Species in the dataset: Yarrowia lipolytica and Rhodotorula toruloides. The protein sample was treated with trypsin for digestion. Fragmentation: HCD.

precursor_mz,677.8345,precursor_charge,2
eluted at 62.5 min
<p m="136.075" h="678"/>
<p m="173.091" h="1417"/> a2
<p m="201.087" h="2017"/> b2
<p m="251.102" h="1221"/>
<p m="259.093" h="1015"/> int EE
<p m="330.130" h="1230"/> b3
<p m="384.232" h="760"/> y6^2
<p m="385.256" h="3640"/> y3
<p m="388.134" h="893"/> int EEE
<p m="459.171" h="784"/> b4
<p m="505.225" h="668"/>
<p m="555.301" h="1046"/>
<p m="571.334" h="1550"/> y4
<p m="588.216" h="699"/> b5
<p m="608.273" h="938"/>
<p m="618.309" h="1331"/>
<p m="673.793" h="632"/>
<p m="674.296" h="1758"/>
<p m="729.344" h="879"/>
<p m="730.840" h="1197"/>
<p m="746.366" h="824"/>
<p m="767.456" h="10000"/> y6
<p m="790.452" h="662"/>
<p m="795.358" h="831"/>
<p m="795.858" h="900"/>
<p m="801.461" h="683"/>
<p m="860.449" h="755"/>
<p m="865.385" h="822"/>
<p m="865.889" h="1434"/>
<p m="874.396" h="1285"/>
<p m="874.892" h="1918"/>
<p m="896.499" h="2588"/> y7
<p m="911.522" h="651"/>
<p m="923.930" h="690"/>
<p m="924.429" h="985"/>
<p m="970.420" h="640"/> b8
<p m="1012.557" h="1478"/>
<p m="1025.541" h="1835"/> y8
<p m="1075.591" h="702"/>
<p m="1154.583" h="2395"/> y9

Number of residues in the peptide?
11 amino acid residues.

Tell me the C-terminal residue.
Arginine, symbol R.

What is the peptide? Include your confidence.
AEEEEPVWPLR
How sure: 99%

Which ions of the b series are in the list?
b2, b3, b4, b5 and b8.